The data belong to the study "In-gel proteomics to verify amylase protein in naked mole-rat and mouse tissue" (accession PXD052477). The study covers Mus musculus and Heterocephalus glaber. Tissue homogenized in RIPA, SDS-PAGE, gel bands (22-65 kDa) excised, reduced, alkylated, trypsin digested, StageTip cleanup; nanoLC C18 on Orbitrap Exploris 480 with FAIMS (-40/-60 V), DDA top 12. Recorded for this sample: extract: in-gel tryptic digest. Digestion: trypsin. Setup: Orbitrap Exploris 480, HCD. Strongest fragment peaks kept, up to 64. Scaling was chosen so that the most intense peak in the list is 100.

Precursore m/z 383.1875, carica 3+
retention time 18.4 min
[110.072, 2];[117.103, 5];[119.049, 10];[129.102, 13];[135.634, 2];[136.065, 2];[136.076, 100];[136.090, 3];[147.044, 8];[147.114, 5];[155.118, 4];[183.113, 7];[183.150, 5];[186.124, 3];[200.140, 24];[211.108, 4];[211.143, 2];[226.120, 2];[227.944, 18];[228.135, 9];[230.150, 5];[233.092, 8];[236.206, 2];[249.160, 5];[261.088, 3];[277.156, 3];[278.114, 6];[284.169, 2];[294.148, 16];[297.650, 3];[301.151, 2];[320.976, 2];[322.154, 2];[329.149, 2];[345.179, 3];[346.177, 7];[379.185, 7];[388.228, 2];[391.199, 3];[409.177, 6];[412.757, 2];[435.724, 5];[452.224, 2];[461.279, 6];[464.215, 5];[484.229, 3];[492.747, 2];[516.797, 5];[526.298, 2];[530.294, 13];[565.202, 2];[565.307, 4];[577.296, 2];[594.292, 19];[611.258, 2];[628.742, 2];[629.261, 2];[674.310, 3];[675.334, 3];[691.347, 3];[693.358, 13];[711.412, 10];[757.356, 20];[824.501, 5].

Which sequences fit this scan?
YNLYGKDM(+15.99)K [almost certain, 99%]

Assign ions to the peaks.
147.114 [y1], 294.148 [y2], 409.177 [y3], 594.292 [y5], 297.650 [y5++], 757.356 [y6], 379.185 [y6++], 435.724 [y7++], 492.747 [y8++], 278.114 [b2], 391.199 [b3], 129.102 [y1-H2O], 230.150 [y2-CH4SO], 345.179 [y3-CH4SO], 530.294 [y5-CH4SO], 693.358 [y6-CH4SO], 484.229 [y8-NH3++], 261.088 [b2-NH3], 186.124 [internal-GK], 200.140 [internal-NL-CO], 228.135 [internal-NL], 249.160 [internal-LY-CO], 277.156 [internal-LY], 301.151 [internal-GKD], 464.215 [internal-YGKD], 136.076 [Y immonium]

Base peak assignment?
Ion: Y immonium. m/z: 136.076. Corresponds to the immonium ion of tyrosine.

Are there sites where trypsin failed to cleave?
Yes, 1; the enzyme did not cut after K6.

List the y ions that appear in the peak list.
y1, y2, y3, y5, y6, y7 and y8.